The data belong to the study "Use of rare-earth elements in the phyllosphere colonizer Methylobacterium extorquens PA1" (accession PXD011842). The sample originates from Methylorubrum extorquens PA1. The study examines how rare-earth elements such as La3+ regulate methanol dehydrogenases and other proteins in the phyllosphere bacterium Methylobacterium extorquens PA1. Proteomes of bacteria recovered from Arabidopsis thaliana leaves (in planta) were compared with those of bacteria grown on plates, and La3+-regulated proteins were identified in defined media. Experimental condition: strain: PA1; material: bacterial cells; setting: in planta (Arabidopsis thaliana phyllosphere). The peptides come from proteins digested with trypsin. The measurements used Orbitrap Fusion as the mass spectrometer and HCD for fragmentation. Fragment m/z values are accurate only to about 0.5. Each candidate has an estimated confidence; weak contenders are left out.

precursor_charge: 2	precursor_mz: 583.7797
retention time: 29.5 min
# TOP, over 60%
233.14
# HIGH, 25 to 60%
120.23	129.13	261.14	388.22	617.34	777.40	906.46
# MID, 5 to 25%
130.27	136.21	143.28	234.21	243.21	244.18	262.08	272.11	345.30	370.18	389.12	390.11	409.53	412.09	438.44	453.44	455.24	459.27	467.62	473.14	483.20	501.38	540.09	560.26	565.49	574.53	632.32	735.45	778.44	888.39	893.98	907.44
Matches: {"FLEC[Carbamidomethyl]GTAPSGK": "almost certain"}
PTMs: carbamidomethylation on C4 | Molecular formula: C50H79N13O17S | Calculated mass: 1165.5438 Da | Mass error: +0.9 ppm | Share of listed intensity explained: 70% | Bond coverage: 6 of 10 | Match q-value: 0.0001 | Neutral mass: 1165.545 Da
Explained peaks:
  129.13 y1-H2O
  233.14 a2
  243.21 b2-H2O
  244.18 b2-NH3
  261.14 b2
  370.18 y4-H2O
  388.22 y4
  389.12 y4 isotope
  459.27 y5
  501.38 y10-H2O 2+
  560.26 y6
  574.53 precursor-H2O 2+
  617.34 y7
  777.40 y8
  778.44 y8 isotope
  888.39 y9-H2O
  906.46 y9
  907.44 y9 isotope